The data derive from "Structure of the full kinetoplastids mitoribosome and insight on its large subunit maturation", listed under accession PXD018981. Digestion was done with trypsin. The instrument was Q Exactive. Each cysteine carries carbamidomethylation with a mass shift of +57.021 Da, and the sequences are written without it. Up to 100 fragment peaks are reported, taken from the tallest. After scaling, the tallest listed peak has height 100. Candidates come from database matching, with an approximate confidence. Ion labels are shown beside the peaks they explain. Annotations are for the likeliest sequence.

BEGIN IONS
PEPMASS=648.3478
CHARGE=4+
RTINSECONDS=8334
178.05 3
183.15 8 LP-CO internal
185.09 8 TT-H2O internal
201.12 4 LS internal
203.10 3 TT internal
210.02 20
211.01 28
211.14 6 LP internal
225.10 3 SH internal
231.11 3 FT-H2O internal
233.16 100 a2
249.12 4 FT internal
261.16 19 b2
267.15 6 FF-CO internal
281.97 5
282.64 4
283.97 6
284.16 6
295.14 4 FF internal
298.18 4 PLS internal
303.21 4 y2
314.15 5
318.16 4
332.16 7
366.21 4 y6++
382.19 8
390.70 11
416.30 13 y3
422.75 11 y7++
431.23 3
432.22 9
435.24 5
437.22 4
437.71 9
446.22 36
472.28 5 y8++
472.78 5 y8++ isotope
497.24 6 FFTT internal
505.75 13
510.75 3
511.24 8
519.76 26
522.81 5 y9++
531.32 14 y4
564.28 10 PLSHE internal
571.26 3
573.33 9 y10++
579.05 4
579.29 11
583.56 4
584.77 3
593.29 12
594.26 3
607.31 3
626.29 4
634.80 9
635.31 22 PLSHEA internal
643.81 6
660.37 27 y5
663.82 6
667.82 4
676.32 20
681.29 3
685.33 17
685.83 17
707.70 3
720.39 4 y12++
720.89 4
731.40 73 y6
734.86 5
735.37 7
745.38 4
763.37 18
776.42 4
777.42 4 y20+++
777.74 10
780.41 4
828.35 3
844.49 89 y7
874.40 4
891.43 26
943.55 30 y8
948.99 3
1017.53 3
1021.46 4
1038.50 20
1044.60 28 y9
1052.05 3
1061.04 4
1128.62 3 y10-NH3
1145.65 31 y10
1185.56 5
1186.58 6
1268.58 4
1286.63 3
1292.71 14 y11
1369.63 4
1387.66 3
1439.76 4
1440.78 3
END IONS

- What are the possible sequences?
  FLPLSHEAQQFFTTVLAEDLKR
Posterior probability: 0.99

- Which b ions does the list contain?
  b2.